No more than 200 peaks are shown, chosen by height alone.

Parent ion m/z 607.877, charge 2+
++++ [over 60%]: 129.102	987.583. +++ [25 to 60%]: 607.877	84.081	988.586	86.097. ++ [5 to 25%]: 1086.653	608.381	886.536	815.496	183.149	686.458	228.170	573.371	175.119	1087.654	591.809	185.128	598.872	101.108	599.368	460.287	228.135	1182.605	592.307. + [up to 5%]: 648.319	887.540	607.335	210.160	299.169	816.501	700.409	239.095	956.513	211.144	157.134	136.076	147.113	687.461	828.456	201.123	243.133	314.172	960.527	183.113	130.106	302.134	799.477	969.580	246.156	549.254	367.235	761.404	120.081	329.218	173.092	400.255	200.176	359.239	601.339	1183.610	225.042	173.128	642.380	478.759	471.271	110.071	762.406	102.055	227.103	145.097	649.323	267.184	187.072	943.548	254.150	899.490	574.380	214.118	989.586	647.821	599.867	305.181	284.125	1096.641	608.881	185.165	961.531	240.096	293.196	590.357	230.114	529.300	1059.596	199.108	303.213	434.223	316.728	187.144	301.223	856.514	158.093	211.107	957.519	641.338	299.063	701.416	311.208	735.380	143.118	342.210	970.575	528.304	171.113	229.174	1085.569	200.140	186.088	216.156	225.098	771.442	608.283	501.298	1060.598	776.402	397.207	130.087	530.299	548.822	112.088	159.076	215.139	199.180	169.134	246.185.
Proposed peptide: KVTAELLTLAR (firm)
PTMs: none | Calculated monoisotopic mass: 1213.7394 Da | Intensity explained: 64% | Bond coverage: 10 of 10 | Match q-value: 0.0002 | Protein match: Electron transfer flavoprotein alpha-subunit (Alpha-ETF) (Electron transfer flavoprotein large subunit) (ETFLS) (FRAAL5877, Q0RDG7) | Location: 17-27
Marked peaks: y1+ (175.119); y2+ (246.156); y3+ (359.239); y4+ (460.287); y5+ (573.371); y6+ (686.458); y7+ (815.496); y8+ (886.536); y9+ (987.583); y10+ (1086.653); b2+ (228.170); b3+ (329.218); b4+ (400.255); b5+ (529.300); b6+ (642.380); b8+ (856.514); y1-NH3+ (158.093); y3-NH3+ (342.210); b2-H2O+ (210.160); b2-NH3+ (211.144); b3-H2O+ (311.208); a1+ (101.108); a2+ (200.176); a3+ (301.223); p-H2O++ (598.872); p++ (607.877); int. TA-CO (145.097); int. LA-CO (157.134); int. TA (173.092); int. VT-CO (173.128); int. VT-H2O (183.113); int. LA (185.128); int. LT-CO (187.144); int. VT (201.123); int. LT (215.139); int. EL (243.133); int. TAE-H2O (284.125); int. TAE (302.134); int. AEL (314.172); imm(K-NH3) (84.081); imm(L/I) (86.097); imm(E) (102.055); imm(R-NH3) (112.088); b2+ iso1 (229.174); b5+ iso1 (530.299); p-H2O++ iso1 (599.368); p-H2O++ iso2 (599.867); p++ iso1 (608.381); p++ iso2 (608.881); y6+ iso1 (687.461); y7+ iso1 (816.501); y8+ iso1 (887.540); y9+ iso1 (988.586); y9+ iso2 (989.586); y10+ iso1 (1087.654)

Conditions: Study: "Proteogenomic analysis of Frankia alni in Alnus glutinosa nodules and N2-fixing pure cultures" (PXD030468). Organism of origin: Frankia alni. Recorded for this sample: strain: ACN14a. Proteins were digested with trypsin. The instrument was Q Exactive HF.